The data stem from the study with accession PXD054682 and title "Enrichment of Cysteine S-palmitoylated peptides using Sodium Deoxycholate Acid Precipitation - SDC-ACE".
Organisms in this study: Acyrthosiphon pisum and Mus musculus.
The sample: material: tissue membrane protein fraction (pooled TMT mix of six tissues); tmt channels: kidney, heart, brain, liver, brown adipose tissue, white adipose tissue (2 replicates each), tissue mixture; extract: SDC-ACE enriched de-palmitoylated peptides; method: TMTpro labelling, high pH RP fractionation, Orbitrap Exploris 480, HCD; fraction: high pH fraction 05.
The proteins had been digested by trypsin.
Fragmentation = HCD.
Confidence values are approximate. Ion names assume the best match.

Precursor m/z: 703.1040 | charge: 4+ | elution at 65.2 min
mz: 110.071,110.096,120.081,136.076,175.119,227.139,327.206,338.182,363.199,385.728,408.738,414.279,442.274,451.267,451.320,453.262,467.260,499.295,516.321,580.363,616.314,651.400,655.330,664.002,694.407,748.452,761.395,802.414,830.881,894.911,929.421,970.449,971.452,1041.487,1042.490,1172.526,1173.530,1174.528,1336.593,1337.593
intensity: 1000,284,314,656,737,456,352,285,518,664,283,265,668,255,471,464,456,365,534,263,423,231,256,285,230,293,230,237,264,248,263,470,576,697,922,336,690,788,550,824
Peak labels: 451.320 y1 +K(+304.21), 580.363 y2 +E, 651.400 y3 +A, 748.452 y4 +P, 830.881 b14(2+), 894.911 b15(2+) +Q, 929.421 b16-H2O(2+), 120.081 F immonium, 136.076 Y immonium
Rank 1: RYFGGTEDRLSC(+57.02)FAQSVSPAEK(+304.21) (good)
Modifications: carbamidomethylation on C12 and a TMTpro tag on K22; Elemental formula: C116[13C]7H190N32[15N]2O39S; Calculated mass: 2808.3826 Da; Mass error: +1.5 ppm; Intensity explained: 17%; Cleavages seen: 6 of 21; Organism: Mus musculus; Precursor neutral mass: 2808.387 Da